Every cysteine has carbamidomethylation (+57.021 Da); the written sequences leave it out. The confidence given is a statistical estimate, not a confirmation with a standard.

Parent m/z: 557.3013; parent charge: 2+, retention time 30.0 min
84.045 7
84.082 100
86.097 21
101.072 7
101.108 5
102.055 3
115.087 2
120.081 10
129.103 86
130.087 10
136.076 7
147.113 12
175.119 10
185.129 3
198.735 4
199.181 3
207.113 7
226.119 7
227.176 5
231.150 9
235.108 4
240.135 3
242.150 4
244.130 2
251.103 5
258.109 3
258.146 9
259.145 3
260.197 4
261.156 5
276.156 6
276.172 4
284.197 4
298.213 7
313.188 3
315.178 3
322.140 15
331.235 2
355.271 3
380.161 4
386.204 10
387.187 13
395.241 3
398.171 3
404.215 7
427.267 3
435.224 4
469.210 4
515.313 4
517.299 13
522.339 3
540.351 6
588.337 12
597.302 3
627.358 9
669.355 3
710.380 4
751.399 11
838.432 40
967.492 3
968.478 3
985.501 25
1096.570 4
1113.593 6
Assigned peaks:
m/z 147.113: y1 +K
m/z 276.156: y2 +E
m/z 404.215: y3 +Q
m/z 517.299: y4 +L
m/z 588.337: y5 +A
m/z 751.399: y6 +Y
m/z 985.501: y8 +FS
m/z 276.172: b2 +KF
m/z 597.302: b5 +SYA
m/z 967.492: b8 +LQE
m/z 129.103: y1-H2O
m/z 130.087: y1-NH3
m/z 258.146: y2-H2O
m/z 386.204: y3-H2O
m/z 387.187: y3-NH3
m/z 968.478: y8-NH3
m/z 259.145: b2-NH3
m/z 101.108: a1
m/z 1113.593: prec
m/z 313.188: internal ALQ
m/z 322.140: internal SYA
m/z 380.161: internal FSY-H2O
m/z 398.171: internal FSY
m/z 435.224: internal SYAL
m/z 469.210: internal FSYA
m/z 84.045: immonium E-H2O
m/z 84.082: immonium K-NH3
m/z 86.097: immonium L/I
m/z 101.072: immonium Q
m/z 102.055: immonium E
m/z 120.081: immonium F
m/z 136.076: immonium Y
Best match: KFSYALQEK (99%)
Mods: none
Molecular formula: C52H80N12O15
Precursor mass error: +1.3 ppm
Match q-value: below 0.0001
Stretches of unproven order: none

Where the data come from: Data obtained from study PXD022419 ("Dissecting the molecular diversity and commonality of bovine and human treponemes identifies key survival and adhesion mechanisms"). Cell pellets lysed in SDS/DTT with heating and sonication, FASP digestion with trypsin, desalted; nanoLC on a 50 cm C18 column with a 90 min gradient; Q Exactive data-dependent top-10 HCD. Sample details: organism: Treponema phagedenis; material: cell pellet. Protein digestion was performed with trypsin. Analysis was carried out on Q Exactive.